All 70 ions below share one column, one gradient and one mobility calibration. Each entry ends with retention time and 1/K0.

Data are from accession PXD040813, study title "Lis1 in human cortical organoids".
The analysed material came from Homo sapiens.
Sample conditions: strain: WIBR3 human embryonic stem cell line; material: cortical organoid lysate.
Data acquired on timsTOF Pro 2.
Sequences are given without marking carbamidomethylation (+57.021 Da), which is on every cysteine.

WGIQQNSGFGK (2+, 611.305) RT 36.3 min; 1/K0 = 0.872
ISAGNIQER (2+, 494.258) RT 13.6 min; 1/K0 = 0.806
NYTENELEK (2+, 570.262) RT 15.2 min; 1/K0 = 0.860
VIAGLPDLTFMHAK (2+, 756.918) RT 63.3 min; 1/K0 = 1.050
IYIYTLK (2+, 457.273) RT 44.6 min; 1/K0 = 0.781
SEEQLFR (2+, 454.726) RT 22.2 min; 1/K0 = 0.763
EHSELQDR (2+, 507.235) RT 1.4 min; 1/K0 = 0.786
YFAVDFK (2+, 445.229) RT 45.2 min; 1/K0 = 0.761
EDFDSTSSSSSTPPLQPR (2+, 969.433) RT 36.2 min; 1/K0 = 1.062
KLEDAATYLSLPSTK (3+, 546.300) RT 50.1 min; 1/K0 = 0.808
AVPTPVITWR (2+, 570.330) RT 52.7 min; 1/K0 = 0.856
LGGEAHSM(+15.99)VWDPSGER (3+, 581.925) RT 49.2 min; 1/K0 = 0.741
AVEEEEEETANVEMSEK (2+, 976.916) RT 31.5 min; 1/K0 = 1.053
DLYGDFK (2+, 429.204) RT 37.3 min; 1/K0 = 0.752
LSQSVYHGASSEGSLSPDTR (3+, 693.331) RT 27.3 min; 1/K0 = 0.845
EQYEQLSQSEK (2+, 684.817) RT 15.6 min; 1/K0 = 0.928
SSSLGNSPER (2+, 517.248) RT 6.4 min; 1/K0 = 0.798
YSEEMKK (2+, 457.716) RT 2.9 min; 1/K0 = 0.760
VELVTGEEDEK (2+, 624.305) RT 23.5 min; 1/K0 = 0.893
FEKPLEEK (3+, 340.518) RT 11.0 min; 1/K0 = 0.687
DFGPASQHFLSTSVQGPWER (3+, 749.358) RT 62.4 min; 1/K0 = 0.861
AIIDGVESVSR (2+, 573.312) RT 37.9 min; 1/K0 = 0.847
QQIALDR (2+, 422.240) RT 14.8 min; 1/K0 = 0.760
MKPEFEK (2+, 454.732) RT 8.8 min; 1/K0 = 0.786
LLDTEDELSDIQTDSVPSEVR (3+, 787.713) RT 63.3 min; 1/K0 = 0.984
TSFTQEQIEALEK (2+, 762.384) RT 47.1 min; 1/K0 = 0.985
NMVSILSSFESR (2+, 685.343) RT 67.3 min; 1/K0 = 0.932
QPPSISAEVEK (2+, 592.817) RT 25.0 min; 1/K0 = 0.888
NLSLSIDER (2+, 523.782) RT 38.7 min; 1/K0 = 0.849
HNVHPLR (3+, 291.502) RT 1.5 min; 1/K0 = 0.640
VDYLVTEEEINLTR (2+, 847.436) RT 60.7 min; 1/K0 = 1.093
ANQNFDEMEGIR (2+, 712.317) RT 36.3 min; 1/K0 = 0.921
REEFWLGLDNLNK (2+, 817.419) RT 62.1 min; 1/K0 = 1.012
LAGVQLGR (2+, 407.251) RT 25.3 min; 1/K0 = 0.735
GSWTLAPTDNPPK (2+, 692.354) RT 39.4 min; 1/K0 = 0.937
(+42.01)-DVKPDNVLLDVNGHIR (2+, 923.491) RT 44.9 min; 1/K0 = 1.080
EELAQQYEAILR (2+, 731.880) RT 55.5 min; 1/K0 = 0.975
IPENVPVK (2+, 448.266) RT 21.8 min; 1/K0 = 0.780
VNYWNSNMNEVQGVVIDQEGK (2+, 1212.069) RT 60.1 min; 1/K0 = 1.215
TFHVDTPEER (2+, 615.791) RT 20.7 min; 1/K0 = 0.890
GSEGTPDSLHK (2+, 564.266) RT 5.6 min; 1/K0 = 0.829
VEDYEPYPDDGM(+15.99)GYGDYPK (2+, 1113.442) RT 45.5 min; 1/K0 = 1.154
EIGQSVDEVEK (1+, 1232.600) RT 22.3 min; 1/K0 = 1.513
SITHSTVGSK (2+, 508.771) RT 3.6 min; 1/K0 = 0.817
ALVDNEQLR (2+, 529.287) RT 24.6 min; 1/K0 = 0.832
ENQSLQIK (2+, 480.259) RT 13.4 min; 1/K0 = 0.790
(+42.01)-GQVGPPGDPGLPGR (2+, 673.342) RT 21.5 min; 1/K0 = 0.969
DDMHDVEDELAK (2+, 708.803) RT 39.6 min; 1/K0 = 0.939
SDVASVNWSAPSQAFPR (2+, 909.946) RT 55.5 min; 1/K0 = 1.065
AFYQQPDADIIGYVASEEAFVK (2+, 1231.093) RT 83.7 min; 1/K0 = 1.274
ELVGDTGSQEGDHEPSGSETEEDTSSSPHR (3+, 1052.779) RT 20.5 min; 1/K0 = 1.029
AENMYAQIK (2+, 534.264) RT 22.2 min; 1/K0 = 0.849
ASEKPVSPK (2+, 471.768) RT 1.6 min; 1/K0 = 0.791
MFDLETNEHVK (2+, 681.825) RT 33.8 min; 1/K0 = 0.933
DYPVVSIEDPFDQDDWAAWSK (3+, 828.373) RT 91.9 min; 1/K0 = 0.883
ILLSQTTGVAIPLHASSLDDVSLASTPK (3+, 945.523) RT 71.3 min; 1/K0 = 1.038
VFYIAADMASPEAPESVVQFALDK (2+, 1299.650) RT 90.2 min; 1/K0 = 1.282
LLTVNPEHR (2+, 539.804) RT 41.0 min; 1/K0 = 0.859
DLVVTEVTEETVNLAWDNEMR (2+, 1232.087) RT 99.4 min; 1/K0 = 1.232
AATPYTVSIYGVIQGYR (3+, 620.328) RT 68.4 min; 1/K0 = 0.872
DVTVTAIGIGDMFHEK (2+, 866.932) RT 65.0 min; 1/K0 = 1.138
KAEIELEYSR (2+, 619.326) RT 24.4 min; 1/K0 = 0.925
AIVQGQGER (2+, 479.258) RT 6.9 min; 1/K0 = 0.784
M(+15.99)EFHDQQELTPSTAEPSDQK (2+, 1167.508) RT 27.9 min; 1/K0 = 1.174
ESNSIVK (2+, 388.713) RT 4.5 min; 1/K0 = 0.709
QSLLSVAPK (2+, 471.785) RT 33.5 min; 1/K0 = 0.815
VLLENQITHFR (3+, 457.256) RT 43.8 min; 1/K0 = 0.733
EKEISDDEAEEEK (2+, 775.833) RT 9.0 min; 1/K0 = 0.944
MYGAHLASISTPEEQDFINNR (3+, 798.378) RT 55.2 min; 1/K0 = 0.891
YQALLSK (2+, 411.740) RT 19.1 min; 1/K0 = 0.748